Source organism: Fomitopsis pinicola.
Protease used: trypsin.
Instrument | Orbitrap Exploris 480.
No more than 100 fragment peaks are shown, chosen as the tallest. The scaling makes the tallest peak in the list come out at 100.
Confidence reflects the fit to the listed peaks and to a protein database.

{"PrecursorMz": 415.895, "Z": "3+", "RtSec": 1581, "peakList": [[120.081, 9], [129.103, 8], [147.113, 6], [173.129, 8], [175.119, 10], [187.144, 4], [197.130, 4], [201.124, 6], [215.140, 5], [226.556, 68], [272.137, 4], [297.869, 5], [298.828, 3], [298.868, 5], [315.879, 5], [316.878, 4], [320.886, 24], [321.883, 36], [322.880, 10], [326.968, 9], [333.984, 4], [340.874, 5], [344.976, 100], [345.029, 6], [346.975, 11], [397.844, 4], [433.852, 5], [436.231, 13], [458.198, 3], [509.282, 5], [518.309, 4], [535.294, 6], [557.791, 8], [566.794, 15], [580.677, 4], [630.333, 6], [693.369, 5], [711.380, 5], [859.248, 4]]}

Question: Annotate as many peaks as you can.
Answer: y1 (175.119) | y3 (436.231) | y4 (535.294) | y6 (693.369) | y9(2+) (509.282) | y10(2+) (566.794) | b7 (711.380) | y10-H2O(2+) (557.791) | a2 (201.124) | Imm-F (120.081)

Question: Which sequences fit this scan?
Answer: IDRPAGTVNFR
Assignment confidence: high

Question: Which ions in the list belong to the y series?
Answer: y1, y3, y4, y6, y9 and y10.